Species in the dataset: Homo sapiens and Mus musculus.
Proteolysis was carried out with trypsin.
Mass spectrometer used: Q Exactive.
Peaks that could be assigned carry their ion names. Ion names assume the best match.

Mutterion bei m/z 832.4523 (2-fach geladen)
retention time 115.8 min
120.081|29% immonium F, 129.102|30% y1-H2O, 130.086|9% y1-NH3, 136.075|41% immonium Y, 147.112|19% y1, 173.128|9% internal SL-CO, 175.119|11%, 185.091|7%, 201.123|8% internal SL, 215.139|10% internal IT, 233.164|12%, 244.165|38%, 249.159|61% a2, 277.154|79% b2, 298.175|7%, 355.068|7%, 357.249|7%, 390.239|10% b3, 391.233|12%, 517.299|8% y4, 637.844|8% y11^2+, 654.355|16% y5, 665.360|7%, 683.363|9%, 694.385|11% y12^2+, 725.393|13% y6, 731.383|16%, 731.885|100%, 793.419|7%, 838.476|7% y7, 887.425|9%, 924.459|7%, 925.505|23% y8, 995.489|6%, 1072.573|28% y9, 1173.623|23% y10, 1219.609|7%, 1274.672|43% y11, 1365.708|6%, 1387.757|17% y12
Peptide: YLITTFSLAHELQK
Certainty: 0.90
Elemental formula: C78H122N18O22
Error: -4.8 ppm
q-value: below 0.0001
Taxon: Homo sapiens
Precursor neutral mass: 1662.890 Da
Residues the ladder does not order: Y1-L2, E11-Q13